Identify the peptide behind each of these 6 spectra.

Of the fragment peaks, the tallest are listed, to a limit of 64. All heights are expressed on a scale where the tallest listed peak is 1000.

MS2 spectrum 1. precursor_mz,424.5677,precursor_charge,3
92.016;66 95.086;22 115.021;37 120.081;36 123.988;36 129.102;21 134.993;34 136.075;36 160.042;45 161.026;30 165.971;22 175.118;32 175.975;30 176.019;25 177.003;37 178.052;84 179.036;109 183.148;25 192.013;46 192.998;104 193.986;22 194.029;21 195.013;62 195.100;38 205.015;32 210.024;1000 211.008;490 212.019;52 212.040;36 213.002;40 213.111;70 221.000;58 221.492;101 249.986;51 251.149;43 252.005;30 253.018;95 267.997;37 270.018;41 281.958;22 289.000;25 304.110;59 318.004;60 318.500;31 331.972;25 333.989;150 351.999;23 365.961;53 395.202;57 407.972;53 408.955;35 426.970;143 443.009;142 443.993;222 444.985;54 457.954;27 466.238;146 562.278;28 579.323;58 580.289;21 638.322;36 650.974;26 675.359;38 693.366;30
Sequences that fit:
1) IHPMTIIAGYR	fairly confident
Share of listed intensity explained: 10%
Backbone bonds with an ion: 6 of 10
Residues the ladder does not order: I1-H2, P3-T5, G9-Y10
Annotated peaks: y(4) (466.238) | y(5) (579.323) | y(3) (395.202) | b(2) (251.149) | b(6)-H2O (675.359) | imm Y (136.075) | y(1) (175.118) | b(6) (693.366) | b(5)-H2O (562.278) | b(5) (580.289)

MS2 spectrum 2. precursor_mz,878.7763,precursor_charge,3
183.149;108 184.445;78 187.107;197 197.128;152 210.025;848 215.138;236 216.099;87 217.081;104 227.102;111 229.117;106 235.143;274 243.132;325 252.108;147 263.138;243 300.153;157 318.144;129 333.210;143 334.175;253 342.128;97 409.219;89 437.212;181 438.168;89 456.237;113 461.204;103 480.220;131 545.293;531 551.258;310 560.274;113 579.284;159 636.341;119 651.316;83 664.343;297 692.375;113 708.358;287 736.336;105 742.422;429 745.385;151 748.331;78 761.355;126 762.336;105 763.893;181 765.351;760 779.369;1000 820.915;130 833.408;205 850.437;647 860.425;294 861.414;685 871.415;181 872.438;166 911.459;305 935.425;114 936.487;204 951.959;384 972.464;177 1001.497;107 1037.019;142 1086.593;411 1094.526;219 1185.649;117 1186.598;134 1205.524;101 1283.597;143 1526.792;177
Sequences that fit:
1) VYALDAVFDNPEDVPEDVKTNKR	fairly confident
Share of listed intensity explained: 19%
Backbone bonds with an ion: 10 of 22
Residues the ladder does not order: V1-Y2, F8-D9, P11-D13, P15-R23
Annotated peaks: y(9) (1086.593) | y(16)++ (951.959) | a(2) (235.143) | b(3) (334.175) | b(2) (263.138) | y(19)++ (1094.526) | y(13)++ (763.893) | y(13) (1526.792) | y(18)++ (1037.019) | y(21)++ (1186.598) | y(14)++ (820.915) | y(10) (1185.649) | y(17)++ (1001.497)

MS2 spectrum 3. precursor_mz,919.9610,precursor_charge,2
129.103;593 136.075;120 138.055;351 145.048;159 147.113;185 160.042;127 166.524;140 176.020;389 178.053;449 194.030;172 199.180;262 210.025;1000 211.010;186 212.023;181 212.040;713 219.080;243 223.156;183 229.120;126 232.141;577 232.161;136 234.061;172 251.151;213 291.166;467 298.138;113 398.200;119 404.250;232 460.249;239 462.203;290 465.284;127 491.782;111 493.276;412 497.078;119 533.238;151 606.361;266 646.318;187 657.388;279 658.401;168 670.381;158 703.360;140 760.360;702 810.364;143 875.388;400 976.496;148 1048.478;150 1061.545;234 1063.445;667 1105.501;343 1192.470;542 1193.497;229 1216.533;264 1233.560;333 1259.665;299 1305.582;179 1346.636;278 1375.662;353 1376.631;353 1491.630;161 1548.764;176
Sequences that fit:
1) EILHIQGGQC(cam)GNQIGSK	confident
Share of listed intensity explained: 24%
Backbone bonds with an ion: 7 of 16
Residues the ladder does not order: E1-H4, G8-Q13, G15-S16
Annotated peaks: y(1)-H2O (129.103) | y(3) (291.166) | b(4) (493.276) | y(11) (1105.501) | y(12) (1233.560) | y(13) (1346.636) | b(5) (606.361) | y(12)-NH3 (1216.533) | y(4) (404.250) | y(1) (147.113) | b(14) (1548.764) | y(10) (1048.478) | a(4) (465.284)

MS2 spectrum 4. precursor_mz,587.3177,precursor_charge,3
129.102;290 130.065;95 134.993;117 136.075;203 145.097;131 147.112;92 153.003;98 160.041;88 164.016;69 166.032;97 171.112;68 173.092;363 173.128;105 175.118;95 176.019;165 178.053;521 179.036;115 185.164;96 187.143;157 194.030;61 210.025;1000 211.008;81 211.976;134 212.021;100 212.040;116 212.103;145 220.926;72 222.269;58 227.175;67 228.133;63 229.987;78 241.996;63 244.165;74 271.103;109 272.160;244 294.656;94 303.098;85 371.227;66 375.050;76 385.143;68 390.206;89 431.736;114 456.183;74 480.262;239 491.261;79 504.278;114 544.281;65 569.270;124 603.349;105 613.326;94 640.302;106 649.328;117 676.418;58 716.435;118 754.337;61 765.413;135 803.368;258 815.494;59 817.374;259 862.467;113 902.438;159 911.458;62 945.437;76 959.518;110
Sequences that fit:
1) IVKDFIVQGGDPTGTGR	fairly confident
Share of listed intensity explained: 12%
Backbone bonds with an ion: 8 of 16
Residues the ladder does not order: I1-F5, G9-D11, G14-G16
Annotated peaks: y(9) (817.374) | b(6) (716.435) | b(5) (603.349) | a(2) (185.164) | y(1) (175.118) | y(6)++ (294.656) | y(4) (390.206) | y(5) (491.261) | y(10) (945.437) | b(7) (815.494)

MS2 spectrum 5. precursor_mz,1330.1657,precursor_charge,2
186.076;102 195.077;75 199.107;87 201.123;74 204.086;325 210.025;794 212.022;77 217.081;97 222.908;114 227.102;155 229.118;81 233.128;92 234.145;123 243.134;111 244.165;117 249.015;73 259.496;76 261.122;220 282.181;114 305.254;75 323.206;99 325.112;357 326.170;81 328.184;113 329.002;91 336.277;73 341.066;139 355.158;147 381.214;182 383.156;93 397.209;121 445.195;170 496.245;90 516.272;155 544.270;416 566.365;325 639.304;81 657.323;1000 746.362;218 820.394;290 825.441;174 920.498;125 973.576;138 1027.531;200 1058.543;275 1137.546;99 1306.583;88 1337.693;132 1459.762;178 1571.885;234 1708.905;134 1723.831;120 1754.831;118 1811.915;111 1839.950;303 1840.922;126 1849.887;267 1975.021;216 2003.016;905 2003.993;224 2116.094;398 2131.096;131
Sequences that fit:
1) SDLEVPIAIRPTSETVMYPYYSK	fairly confident
Share of listed intensity explained: 41%
Backbone bonds with an ion: 8 of 22
Residues the ladder does not order: S1-E4, P6-A8, I9-V16, P19-Y20, S22-K23
Annotated peaks: y(5) (657.323) | b(18) (2003.016) | b(5) (544.270) | y(18) (2116.094) | b(17) (1839.950) | y(6) (820.394) | y(18)++ (1058.543) | a(18) (1975.021) | b(8) (825.441) | b(4) (445.195) | b(16) (1708.905) | b(17)++ (920.498) | y(2) (234.145) | y(3) (397.209) | int. PIA (282.181) | y(5)-H2O (639.304) | int. EVP (326.170)

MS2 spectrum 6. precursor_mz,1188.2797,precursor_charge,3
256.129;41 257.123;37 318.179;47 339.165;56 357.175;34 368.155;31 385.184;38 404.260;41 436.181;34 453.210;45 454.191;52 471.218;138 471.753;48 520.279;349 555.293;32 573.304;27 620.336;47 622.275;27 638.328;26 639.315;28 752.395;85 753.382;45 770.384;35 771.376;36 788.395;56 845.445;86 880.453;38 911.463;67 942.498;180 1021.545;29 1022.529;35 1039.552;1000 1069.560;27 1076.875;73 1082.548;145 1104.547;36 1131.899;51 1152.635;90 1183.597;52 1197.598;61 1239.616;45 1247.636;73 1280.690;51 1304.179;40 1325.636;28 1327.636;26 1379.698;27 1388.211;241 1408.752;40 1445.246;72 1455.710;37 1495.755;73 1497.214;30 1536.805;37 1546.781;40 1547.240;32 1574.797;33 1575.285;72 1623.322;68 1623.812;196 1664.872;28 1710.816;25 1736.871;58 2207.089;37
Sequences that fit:
1) LGFPGTTNPAIQSMVQQQQQQQLPPPQSETRK	confident
Share of listed intensity explained: 75%
Backbone bonds with an ion: 18 of 31
Residues the ladder does not order: L1-F3, G5-T6, P9-A10, S13-Q18, P26-Q27, S28-E29, T30-K32
Annotated peaks: y(9) (1039.552) | y(9)++ (520.279) | y(24)++ (1388.211) | y(29)++ isotope (1623.812) | y(8) (942.498) | y(29)+++ (1082.548) | int. PGTTN (471.218) | y(10) (1152.635) | y(7) (845.445) | y(26)++ (1495.755) | y(21)++ (1247.636) | y(25)++ (1445.246) | y(29)++ (1623.322) | b(8) (788.395) | y(20)++ (1183.597) | y(11) (1280.690) | y(8)++ (471.753) | b(3) (318.179) | y(5) (620.336) | y(3) (404.260) | int. PGT (256.129) | y(22)++ (1304.179) | y(12) (1408.752) | int. QQQ (385.184) | int. QQ (257.123) | y(13) (1536.805) | b(8)-NH3 (771.376) | b(8)-H2O (770.384) | y(9)-NH3 (1022.529) | int. PGTT (357.175) | y(28)++ (1574.797) | b(6)-H2O (555.293) | y(9)-H2O (1021.545) | y(14) (1664.872) | y(24)-NH3++ (1379.698) | b(11) (1069.560) | b(6) (573.304)

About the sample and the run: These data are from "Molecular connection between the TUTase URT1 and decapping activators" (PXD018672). Species sampled: Arabidopsis thaliana. Digestion was done with trypsin.